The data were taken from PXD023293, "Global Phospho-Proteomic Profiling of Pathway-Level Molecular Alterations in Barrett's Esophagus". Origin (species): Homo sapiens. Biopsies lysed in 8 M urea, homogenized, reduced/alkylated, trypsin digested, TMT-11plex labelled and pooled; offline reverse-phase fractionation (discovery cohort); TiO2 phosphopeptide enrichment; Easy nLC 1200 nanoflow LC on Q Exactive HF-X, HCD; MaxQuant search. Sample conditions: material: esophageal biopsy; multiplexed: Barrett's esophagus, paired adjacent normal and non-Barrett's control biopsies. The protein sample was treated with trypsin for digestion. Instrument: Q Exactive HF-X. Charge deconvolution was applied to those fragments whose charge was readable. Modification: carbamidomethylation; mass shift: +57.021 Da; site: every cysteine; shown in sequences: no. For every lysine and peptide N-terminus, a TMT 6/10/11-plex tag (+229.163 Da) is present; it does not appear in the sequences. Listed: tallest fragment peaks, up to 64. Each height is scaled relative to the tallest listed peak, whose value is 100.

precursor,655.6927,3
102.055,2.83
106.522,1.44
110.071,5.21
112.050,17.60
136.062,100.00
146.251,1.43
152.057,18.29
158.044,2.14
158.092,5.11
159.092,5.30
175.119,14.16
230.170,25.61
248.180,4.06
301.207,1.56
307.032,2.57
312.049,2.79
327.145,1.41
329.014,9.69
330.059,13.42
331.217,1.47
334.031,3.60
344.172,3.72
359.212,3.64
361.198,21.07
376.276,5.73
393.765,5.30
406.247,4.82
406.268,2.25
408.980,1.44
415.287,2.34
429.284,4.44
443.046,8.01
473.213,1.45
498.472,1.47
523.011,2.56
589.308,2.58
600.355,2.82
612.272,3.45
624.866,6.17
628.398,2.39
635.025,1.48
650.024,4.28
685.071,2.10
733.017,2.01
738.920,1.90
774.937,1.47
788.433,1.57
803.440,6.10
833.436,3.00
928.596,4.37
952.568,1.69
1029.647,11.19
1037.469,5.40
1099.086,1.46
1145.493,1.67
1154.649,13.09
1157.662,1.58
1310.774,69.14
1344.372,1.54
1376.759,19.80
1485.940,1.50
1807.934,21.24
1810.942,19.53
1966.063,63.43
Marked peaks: 230.170 cleaved tag; 361.198 y2; 1376.759 b9; 175.119 y1; 1029.647 b6; 1037.469 y8; 159.092 immonium W; 393.765 b3++; 158.092 y1-NH3; 429.284 b4++; 928.596 b5; 344.172 y2-NH3; 102.055 immonium E; 589.308 y4; 301.207 b1; 473.213 y3-NH3
Likeliest peptide: AKQAATMSEVEWR
Estimated probability: 99%
Mods: only the fixed ones
Theoretical neutral mass: 1964.0555 Da
Error: +0.4 ppm
Bond coverage: 8 of 12
Taxon: Homo sapiens
Observed mass: 1964.056 Da
Stretches of unproven order: K2-Q3, M7-E9, V10-E11